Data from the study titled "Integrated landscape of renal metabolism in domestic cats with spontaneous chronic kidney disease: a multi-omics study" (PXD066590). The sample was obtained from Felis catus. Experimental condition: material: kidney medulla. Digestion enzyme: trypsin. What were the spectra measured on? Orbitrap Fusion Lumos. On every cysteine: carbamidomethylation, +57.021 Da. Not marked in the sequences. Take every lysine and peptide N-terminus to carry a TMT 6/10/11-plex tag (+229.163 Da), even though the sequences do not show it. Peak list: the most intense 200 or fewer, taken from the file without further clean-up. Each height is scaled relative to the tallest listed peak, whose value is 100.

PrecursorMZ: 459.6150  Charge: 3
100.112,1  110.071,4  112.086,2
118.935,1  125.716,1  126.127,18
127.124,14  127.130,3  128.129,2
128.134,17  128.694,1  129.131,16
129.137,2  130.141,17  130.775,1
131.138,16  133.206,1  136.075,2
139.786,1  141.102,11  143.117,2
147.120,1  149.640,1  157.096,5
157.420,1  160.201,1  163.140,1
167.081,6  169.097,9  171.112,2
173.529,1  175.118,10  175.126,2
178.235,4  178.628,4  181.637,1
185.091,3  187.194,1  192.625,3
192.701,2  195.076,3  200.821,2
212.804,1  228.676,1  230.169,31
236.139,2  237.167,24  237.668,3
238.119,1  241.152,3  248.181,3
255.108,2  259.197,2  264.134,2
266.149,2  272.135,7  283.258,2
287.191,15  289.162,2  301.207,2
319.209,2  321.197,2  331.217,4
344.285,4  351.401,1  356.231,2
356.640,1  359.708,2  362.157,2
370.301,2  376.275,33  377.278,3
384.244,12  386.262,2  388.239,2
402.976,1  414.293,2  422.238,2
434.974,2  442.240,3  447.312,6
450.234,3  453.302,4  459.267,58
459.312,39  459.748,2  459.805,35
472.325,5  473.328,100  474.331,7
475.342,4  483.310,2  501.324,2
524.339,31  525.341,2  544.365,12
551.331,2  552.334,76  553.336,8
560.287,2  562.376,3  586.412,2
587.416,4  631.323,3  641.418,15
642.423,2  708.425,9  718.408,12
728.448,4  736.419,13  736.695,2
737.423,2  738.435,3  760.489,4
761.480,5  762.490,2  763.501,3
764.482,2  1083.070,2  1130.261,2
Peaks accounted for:
376.275 → y(1)
473.328 → y(2)
237.167 → y(2) 2+
544.365 → y(3)
641.418 → y(4)
728.448 → y(5)
287.191 → b(1)
384.244 → b(2)
552.334 → b(4)
736.419 → b(6)
718.408 → b(6)-H2O
259.197 → a(1)
453.302 → a(3)
524.339 → a(4)
708.425 → a(6)
141.102 → PA-CO internal
157.096 → PS-CO internal
167.081 → PS-H2O internal
169.097 → PA internal
185.091 → PS internal
266.149 → PPA internal
450.234 → PPAPS internal
230.169 → whole tag
126.127 → reporter ion
127.124 → reporter ion
127.130 → reporter ion
128.129 → reporter ion
128.134 → reporter ion
129.131 → reporter ion
129.137 → reporter ion
130.141 → reporter ion
131.138 → reporter ion
237.668 → y(2) 2+ M+1
377.278 → y(1) M+1
474.331 → y(2) M+1
525.341 → a(4) M+1
553.336 → b(4) M+1
642.423 → y(4) M+1
737.423 → b(6) M+1
Proposed sequence: GPPAPSPAPK [very strong, 99%]
Formula: C58[13C]8H107N13[15N]2O16
Calculated monoisotopic mass: 1375.8229 Da
Precursor error: +0.2 ppm
Explained intensity: 64%
Cleavages seen: 8 of 9
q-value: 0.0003
Taxon: Felis catus
Neutral mass: 1375.823 Da
Residues the ladder does not order: P3-A4